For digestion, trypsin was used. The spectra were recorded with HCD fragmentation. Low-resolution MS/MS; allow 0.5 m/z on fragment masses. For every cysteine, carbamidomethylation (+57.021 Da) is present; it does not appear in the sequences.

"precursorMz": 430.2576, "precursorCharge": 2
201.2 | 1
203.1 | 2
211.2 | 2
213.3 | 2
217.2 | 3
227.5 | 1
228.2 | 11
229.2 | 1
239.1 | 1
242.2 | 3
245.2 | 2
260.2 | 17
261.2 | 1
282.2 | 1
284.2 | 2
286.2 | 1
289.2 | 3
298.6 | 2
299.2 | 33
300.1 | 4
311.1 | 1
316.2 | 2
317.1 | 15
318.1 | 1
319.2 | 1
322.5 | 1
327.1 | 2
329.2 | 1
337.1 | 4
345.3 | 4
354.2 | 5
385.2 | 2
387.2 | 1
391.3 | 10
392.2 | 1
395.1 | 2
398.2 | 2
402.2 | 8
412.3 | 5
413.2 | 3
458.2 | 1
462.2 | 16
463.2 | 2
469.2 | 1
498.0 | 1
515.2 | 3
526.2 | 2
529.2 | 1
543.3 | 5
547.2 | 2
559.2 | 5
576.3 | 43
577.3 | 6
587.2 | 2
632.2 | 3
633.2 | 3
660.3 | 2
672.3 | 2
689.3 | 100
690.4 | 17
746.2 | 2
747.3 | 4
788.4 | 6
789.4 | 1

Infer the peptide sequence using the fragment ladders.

Charge 2+ and m/z 430.2576 put the neutral mass of the precursor at 858.501 Da.

y ions in order from the C-terminus, measured from water plus a proton (19.018):
y2 260.2: +241.2 = a gap that fits K/Q + L/I (order open)
y3 391.3: +131.1 = M
y4 462.2: +70.9 = A
y5 576.3: +114.1 = N
y6 689.3: +113.0 = L/I
y7 788.4: +99.1 = V
From the last y ion to the whole peptide (MH+): 71.1 = A

Putting the steps together: AVLNAM(241.2 Da). This is not a full sequence. L is written for L/I.

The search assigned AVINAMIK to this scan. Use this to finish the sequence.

241.2 = IK (calculated 241.179)
The peptide's calculated mass is 858.500 Da.

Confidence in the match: very high, 99%
Peaks accounted for: 242.2: y2-18 | 260.2: y2 | 284.2: b3 | 345.3: y6^2+ | 391.3: y3 | 392.2: y3 13C | 462.2: y4 | 463.2: y4 13C | 559.2: y5-17 | 576.3: y5 | 577.3: y5 13C | 672.3: y6-17 | 689.3: y6 | 690.4: y6 13C | 788.4: y7 | 789.4: y7 13C